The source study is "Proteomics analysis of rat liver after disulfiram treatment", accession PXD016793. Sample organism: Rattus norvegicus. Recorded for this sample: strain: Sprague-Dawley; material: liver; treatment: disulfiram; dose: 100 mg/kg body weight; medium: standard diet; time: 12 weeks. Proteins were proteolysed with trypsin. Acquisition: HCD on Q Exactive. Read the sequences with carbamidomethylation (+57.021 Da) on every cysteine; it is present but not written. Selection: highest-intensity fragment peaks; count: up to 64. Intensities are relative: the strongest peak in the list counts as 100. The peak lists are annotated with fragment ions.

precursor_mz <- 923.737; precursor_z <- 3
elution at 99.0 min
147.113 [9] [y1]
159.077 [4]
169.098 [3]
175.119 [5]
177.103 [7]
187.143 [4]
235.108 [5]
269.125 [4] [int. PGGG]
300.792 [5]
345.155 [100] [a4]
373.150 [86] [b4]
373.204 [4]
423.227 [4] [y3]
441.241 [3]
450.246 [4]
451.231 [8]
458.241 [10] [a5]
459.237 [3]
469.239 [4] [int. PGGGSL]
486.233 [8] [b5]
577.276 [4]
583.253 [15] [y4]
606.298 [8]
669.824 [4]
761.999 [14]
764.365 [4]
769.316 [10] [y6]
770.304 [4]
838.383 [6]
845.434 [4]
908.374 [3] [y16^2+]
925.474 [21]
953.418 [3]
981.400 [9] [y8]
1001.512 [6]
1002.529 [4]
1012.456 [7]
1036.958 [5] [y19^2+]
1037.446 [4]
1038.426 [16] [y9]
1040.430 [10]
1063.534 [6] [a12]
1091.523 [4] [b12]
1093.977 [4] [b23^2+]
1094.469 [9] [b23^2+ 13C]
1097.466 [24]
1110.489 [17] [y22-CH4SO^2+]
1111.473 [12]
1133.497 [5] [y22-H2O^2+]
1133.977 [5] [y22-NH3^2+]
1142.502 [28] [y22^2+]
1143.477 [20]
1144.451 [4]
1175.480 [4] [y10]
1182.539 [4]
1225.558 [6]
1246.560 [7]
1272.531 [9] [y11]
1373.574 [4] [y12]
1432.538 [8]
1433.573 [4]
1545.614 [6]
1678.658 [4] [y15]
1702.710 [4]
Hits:
* (-17.03)-QGGFLPGGGSLHSAM(+15.99)TPHGPDADCFEK (prob. 99%)
Molecular formula: C119H173N33O40S2
Calculated mass: 2768.1959 Da
Explained intensity: 59%
Neutral mass: 2768.189 Da
Residues the ladder does not order: Q1-F4, P6-G8, G9-L11, S13-M15, P20-D21, A22-D23, F25-E26